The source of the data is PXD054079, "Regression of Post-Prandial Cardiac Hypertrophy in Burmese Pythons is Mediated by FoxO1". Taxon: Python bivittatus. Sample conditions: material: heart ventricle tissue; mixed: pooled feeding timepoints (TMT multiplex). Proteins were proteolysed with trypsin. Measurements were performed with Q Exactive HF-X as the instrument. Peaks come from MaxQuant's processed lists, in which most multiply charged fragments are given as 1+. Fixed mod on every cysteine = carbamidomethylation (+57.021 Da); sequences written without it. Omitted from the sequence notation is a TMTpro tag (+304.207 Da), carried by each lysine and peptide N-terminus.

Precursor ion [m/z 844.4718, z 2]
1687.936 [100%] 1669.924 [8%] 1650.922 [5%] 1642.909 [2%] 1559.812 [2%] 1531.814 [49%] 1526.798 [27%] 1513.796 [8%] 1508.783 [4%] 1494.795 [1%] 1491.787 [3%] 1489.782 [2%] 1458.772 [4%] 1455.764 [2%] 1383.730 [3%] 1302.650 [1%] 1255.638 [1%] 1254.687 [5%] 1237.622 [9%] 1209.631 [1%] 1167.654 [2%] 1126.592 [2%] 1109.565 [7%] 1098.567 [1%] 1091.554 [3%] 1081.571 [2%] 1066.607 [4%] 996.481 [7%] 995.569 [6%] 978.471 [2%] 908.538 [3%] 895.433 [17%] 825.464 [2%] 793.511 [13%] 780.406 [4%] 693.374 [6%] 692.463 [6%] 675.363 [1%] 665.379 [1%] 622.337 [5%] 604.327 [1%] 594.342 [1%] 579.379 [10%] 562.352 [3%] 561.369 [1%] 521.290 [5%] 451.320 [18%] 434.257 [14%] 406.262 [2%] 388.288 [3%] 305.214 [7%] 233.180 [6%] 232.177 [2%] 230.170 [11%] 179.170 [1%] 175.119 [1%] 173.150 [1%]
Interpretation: ESTASDTLQK (prob. 0.99)
Elemental formula: C59[13C]14H124N14[15N]4O26
Error: +0.3 ppm
Cleavages seen: 9 of 9
From protein: DnaJ homolog subfamily C member 11 (DNAJC11, A0A9F2NHR2)
Observed mass: 1686.929 Da
Order taken from the database: none
What each peak is: [(1687.936, "prec"), (451.320, "y1"), (895.433, "b6"), (434.257, "b1"), (793.511, "y4"), (579.379, "y2"), (1237.622, "b9"), (996.481, "b7"), (305.214, "tag ion"), (1109.565, "b8"), (693.374, "b4"), (995.569, "y6"), (692.463, "y3"), (1254.687, "y9"), (622.337, "b3"), (521.290, "b2"), (1066.607, "y7"), (780.406, "b5"), (908.538, "y5"), (1091.554, "b8-H2O"), (562.352, "y2-NH3"), (1167.654, "y8"), (406.262, "a1"), (978.471, "b7-H2O"), (1081.571, "a8"), (604.327, "b3-H2O"), (665.379, "a4"), (594.342, "a3"), (1209.631, "a9"), (561.369, "y2-H2O"), (675.363, "b4-H2O")]